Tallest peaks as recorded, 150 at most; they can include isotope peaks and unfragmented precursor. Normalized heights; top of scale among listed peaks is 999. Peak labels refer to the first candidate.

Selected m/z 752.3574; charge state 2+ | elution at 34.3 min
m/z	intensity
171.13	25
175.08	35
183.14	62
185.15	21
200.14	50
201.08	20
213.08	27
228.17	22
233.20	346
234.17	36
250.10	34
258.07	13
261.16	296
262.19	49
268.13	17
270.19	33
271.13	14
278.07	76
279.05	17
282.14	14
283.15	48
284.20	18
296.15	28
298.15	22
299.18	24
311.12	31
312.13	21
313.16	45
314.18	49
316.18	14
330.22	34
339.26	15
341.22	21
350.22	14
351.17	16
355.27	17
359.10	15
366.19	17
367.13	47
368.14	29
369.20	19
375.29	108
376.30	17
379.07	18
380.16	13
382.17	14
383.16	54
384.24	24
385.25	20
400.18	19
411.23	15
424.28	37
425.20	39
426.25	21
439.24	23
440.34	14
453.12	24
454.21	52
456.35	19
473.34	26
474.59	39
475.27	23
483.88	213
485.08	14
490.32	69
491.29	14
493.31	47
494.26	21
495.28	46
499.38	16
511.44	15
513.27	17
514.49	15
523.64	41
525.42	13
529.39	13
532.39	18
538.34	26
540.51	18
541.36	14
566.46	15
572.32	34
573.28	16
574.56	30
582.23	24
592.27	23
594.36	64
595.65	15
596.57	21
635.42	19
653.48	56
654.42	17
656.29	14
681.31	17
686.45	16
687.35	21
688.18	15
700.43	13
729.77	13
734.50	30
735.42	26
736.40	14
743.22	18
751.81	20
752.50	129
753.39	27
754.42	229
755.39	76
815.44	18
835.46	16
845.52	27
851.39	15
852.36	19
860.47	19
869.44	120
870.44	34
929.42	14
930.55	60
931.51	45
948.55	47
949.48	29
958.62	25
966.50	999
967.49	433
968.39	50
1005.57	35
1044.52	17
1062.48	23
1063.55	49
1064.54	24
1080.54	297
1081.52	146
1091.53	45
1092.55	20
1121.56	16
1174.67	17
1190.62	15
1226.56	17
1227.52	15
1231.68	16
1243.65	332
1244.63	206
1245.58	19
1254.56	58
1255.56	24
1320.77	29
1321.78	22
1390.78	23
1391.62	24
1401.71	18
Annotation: y8 = 966.50, y8 isotope = 967.49, a2 = 233.20, y10 = 1243.65, y9 = 1080.54, b2 = 261.16, y6 = 754.42, y8++ = 483.88, y10 isotope = 1244.63, y9 isotope = 1081.52, y7 = 869.44, y3 = 375.29, y6 isotope = 755.39, y4 = 490.32, y5 = 653.48, y9-NH3 = 1063.55, y2 = 262.19, y8-H2O = 948.55, b3 = 424.28, y1 = 175.08, y7 isotope = 870.44, b4 = 538.34, y4-NH3 = 473.34, y9-NH3 isotope = 1064.54, y9-H2O = 1062.48, y5 isotope = 654.42, y3 isotope = 376.30, y4 isotope = 491.29
Best hit: LFYNPDTYDLSR
Confidence in the match: 99%
Also possible: none in contention
Modified residues: none; Molecular formula: C69H98N16O22; Calculated mass: 1502.7042 Da; Precursor error: -2.6 ppm; Intensity explained: 58%; Bond coverage: 10 of 11; Measured neutral mass: 1502.700 Da

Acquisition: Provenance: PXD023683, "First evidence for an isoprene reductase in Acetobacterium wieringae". The digestion used trypsin. Precursors were fragmented using HCD; instrument: Orbitrap Fusion Lumos. The fragment scans are low resolution (about ±0.5 m/z).